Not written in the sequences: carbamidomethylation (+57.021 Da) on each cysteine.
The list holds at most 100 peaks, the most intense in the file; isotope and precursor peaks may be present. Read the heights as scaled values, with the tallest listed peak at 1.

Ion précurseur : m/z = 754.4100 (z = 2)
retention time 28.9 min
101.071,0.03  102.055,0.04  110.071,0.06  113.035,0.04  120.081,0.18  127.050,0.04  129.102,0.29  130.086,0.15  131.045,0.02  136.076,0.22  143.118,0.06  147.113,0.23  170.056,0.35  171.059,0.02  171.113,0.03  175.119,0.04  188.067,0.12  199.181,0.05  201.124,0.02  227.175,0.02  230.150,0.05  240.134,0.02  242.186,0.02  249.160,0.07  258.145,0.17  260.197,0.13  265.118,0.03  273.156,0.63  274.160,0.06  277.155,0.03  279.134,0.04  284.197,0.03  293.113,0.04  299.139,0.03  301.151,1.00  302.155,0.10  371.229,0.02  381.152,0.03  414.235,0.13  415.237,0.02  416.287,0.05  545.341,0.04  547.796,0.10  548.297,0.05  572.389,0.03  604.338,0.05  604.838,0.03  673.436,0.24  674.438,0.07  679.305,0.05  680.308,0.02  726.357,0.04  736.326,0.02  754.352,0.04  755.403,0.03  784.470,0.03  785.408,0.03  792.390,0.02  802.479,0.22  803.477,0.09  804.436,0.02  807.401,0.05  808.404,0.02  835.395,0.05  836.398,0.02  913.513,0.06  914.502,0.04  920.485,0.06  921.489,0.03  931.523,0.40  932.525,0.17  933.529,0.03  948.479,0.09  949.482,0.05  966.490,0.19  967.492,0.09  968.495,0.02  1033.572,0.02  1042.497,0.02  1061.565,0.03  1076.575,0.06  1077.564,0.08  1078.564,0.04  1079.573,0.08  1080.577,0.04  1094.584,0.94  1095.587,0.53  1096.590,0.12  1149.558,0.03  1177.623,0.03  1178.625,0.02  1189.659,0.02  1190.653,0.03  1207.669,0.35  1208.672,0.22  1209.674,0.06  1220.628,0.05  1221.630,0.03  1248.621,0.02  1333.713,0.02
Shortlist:
1. [Carbamyl]-SGLIYEETRGVLK: 99%
Mods: carbamylation on the N-terminus
Chemical formula: C66H110N18O22
Calculated monoisotopic mass: 1506.8042 Da
Matched intensity: 80%
Cleavages seen: 12 of 12
Order taken from the database: none
Fragment assignments:
imm. E: 102.055
y1-H2O+: 129.102
y1-NH3+: 130.086
b1+: 131.045
imm. Y: 136.076
internal GL-CO: 143.118
y1+: 147.113
b2-H2O+: 170.056
b2-H2O+ M+1: 171.059
internal GL: 171.113
b2+: 188.067
internal LI-CO: 199.181
internal LI: 227.175
y2-H2O+: 242.186
internal IY-CO: 249.160
y2+: 260.197
internal YE-CO: 265.118
a3+: 273.156
a3+ M+1: 274.160
internal IY: 277.155
internal GLI: 284.197
internal YE: 293.113
b3+: 301.151
b3+ M+1: 302.155
b4+: 414.235
b4+ M+1: 415.237
y4+: 416.287
y9++: 547.796
y9++ M+1: 548.297
y5+: 572.389
y10++: 604.338
y10++ M+1: 604.838
y6+: 673.436
y6+ M+1: 674.438
y7-H2O+: 784.470
y7+: 802.479
y7+ M+1: 803.477
y8-H2O+: 913.513
y8-NH3+: 914.502
y8+: 931.523
y8+ M+1: 932.525
y8+ M+2: 933.529
y9-H2O+: 1076.575
y9-NH3+: 1077.564
y9-NH3+ M+1: 1078.564
y9+: 1094.584
y9+ M+1: 1095.587
y9+ M+2: 1096.590
b10+: 1149.558
y10-H2O+: 1189.659
y10-NH3+: 1190.653
y10+: 1207.669
y10+ M+1: 1208.672
y10+ M+2: 1209.674
a11+: 1220.628
a11+ M+1: 1221.630
b11+: 1248.621

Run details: Source species: Homo sapiens. Experimental condition: clinical group: histologically normal; time: fetal; material: ovary; extract: basic reversed-phase peptide fractionation; method: basic reversed-phase fractionation, LTQ Orbitrap Velos; fraction: 12. Frag. method: HCD.